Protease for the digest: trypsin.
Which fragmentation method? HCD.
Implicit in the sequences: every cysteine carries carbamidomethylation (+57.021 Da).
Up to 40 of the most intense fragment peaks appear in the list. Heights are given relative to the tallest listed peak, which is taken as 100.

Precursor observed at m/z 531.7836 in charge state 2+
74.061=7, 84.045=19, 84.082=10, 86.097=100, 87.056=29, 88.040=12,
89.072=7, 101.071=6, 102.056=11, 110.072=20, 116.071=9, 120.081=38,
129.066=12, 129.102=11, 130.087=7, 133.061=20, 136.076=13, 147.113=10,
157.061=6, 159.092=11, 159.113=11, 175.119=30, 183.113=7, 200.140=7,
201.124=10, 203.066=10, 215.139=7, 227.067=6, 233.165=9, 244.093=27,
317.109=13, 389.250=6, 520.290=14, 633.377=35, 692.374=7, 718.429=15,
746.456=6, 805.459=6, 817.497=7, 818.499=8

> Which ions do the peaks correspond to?
86.097: Imm-L/I
633.377: y(5)
175.119: y(1)
87.056: Imm-N
520.290: y(4)
317.109: b(3)
88.040: Imm-D
203.066: b(2)
74.061: Imm-T
746.456: y(6)
389.250: y(3)

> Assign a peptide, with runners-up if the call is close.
{"SDNILMTLR": 0.99}